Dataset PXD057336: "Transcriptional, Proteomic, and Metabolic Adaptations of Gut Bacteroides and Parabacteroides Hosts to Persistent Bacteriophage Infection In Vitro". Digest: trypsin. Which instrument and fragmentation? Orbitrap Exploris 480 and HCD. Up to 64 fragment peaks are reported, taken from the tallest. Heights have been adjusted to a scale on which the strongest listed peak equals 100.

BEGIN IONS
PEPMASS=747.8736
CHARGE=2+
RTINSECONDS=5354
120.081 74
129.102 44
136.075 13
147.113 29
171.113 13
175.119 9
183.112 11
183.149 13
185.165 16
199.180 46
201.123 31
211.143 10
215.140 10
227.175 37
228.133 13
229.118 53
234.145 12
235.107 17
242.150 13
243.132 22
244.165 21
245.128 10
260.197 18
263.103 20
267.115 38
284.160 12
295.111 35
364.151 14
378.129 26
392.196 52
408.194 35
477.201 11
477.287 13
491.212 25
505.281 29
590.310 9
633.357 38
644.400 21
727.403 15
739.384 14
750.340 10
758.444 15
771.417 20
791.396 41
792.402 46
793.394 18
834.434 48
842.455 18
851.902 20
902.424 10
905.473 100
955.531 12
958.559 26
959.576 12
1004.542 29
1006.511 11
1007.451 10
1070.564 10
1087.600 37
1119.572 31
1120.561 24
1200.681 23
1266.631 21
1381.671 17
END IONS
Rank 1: IDFDVASNPEFLK
Certainty: 0.90
Could also be: none
Modified residues: none
Molecular formula: C69H103N15O22
Theoretical neutral mass: 1493.7402 Da
Explained intensity: 38%
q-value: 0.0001
Assignments: y8 at 905.473, Imm-F at 120.081, b2 at 229.118, y7 at 834.434, y1-H2O at 129.102, y5 at 633.357, a2 at 201.123, y10 at 1119.572, y1 at 147.113, y9 at 1004.542, int. DFD at 378.129, b4 at 491.212, y11 at 1266.631, y2 at 260.197, y12 at 1381.671, int. DFDV at 477.201
Likely co-fragmented peptide: M(ox)FLESINPSLISK, 2+, precursor 747.90. Ions: y2 at 234.145, b2 at 295.111, b3 at 408.194, y6 at 644.400, y7 at 758.444, y9 at 958.559, y10 at 1087.600, y11 at 1200.681